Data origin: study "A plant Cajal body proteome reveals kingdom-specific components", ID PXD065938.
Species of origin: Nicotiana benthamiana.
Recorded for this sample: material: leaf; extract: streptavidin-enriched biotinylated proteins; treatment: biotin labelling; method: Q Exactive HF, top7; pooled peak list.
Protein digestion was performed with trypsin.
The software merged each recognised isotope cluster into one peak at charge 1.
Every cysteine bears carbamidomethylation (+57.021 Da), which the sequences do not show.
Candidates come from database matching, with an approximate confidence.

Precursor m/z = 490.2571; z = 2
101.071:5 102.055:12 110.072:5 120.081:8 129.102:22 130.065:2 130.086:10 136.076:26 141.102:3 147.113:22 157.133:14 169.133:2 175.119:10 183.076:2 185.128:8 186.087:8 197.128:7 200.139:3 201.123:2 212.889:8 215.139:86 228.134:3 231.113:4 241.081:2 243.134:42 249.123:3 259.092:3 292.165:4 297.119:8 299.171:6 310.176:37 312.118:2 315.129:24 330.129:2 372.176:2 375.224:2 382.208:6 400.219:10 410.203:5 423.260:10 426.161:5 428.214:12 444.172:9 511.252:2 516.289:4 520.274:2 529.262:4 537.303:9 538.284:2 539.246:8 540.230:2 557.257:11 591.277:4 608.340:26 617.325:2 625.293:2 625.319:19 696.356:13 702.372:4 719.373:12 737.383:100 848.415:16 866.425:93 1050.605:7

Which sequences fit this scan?
IEEANIYK [probable]

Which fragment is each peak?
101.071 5 unassigned
102.055 12 immonium E
110.072 5 unassigned
120.081 8 unassigned
129.102 22 y1-H2O
130.065 2 unassigned
130.086 10 y1-NH3
136.076 26 immonium Y
141.102 3 unassigned
147.113 22 y1
157.133 14 unassigned
169.133 2 unassigned
175.119 10 unassigned
183.076 2 unassigned
185.128 8 unassigned
186.087 8 internal AN
197.128 7 unassigned
200.139 3 internal NI-CO
201.123 2 unassigned
212.889 8 unassigned
215.139 86 a2
228.134 3 internal NI
231.113 4 unassigned
241.081 2 internal EE-H2O
243.134 42 b2
249.123 3 unassigned
259.092 3 internal EE
292.165 4 y2-H2O
297.119 8 internal EAN-H2O
299.171 6 internal ANI
310.176 37 y2
312.118 2 internal EEA-H2O
315.129 24 internal EAN
330.129 2 internal EEA
372.176 2 b3
375.224 2 unassigned
382.208 6 unassigned
400.219 10 unassigned
410.203 5 unassigned
423.260 10 y3
426.161 5 unassigned
428.214 12 internal EANI
444.172 9 internal EEAN
511.252 2 unassigned
516.289 4 unassigned
520.274 2 y4-NH3
529.262 4 a5
537.303 9 y4
538.284 2 unassigned
539.246 8 b5-H2O
540.230 2 b5-NH3
557.257 11 b5
591.277 4 unassigned
608.340 26 y5
617.325 2 unassigned
625.293 2 unassigned
625.319 19 unassigned
696.356 13 unassigned
702.372 4 unassigned
719.373 12 y6-H2O
737.383 100 y6
848.415 16 y7-H2O
866.425 93 y7
1050.605 7 unassigned

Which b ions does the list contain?
b2, b3 and b5.

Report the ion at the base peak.
Peak m/z 737.383 -> y6: the last 6 residues (EANIYK), charge 1+.

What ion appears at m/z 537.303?
At m/z 537.303: y4, corresponding to the last 4 residues (NIYK), charge 1+.

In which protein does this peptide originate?
Uncharacterized protein LOC104247352 (LOC104247352, A0A1U7YS38, Nicotiana sylvestris), residues 110 to 117 (shared; other genes: 2).